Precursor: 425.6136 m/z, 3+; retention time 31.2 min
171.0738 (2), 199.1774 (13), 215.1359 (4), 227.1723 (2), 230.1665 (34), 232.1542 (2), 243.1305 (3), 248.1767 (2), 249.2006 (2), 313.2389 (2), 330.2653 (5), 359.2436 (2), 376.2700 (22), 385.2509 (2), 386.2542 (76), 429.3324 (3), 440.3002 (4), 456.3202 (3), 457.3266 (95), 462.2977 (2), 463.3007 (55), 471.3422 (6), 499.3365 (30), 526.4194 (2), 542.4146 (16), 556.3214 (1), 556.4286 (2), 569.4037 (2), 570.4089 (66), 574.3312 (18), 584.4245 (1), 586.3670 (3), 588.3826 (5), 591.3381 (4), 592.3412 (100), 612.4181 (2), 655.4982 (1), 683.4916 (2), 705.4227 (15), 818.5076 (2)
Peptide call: VK[+229.1629]LIESK[+229.1629]
Chance of being right: 99%
Mods: a TMT 6/10/11-plex tag on K2 and a TMT 6/10/11-plex tag on K7
Chemical formula: C53[13C]8H109N11[15N]2O15
Intensity explained: 77%
Order not shown by the fragments: none
Annotation: internal LI-CO 199.1774 | internal IE-CO 215.1359 | internal LI 227.1723 | cleaved tag 230.1665 | y2(2+) 232.1542 | internal IE 243.1305 | y1-NH3 359.2436 | y1 376.2700 | a2 429.3324 | b2-NH3 440.3002 | b2 457.3266 | y2 463.3007 | internal K[+229.1629]L 471.3422 | a3 542.4146 | b3 570.4089 | y3-H2O 574.3312 | internal K[+229.1629]LI 584.4245 | y6(2+) 588.3826 | y3 592.3412 | a4 655.4982 | b4 683.4916 | y4 705.4227 | y5 818.5076

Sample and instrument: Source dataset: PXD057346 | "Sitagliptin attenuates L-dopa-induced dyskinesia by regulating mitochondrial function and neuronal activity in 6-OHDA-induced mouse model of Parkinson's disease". The sample originates from Mus musculus. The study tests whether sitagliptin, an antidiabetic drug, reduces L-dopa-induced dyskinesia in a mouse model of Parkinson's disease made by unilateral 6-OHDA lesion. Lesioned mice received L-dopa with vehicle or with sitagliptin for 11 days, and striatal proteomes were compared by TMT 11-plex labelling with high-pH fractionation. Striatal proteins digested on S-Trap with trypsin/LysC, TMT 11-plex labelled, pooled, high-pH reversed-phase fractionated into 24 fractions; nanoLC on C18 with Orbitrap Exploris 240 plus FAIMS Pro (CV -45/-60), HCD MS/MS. Experimental condition: run type: fraction series; material: striatum; mixed conditions: vehicle + L-dopa and sitagliptin + L-dopa; fraction: fraction 01. The protease here was trypsin. Data were collected with HCD fragmentation on Orbitrap Exploris 240.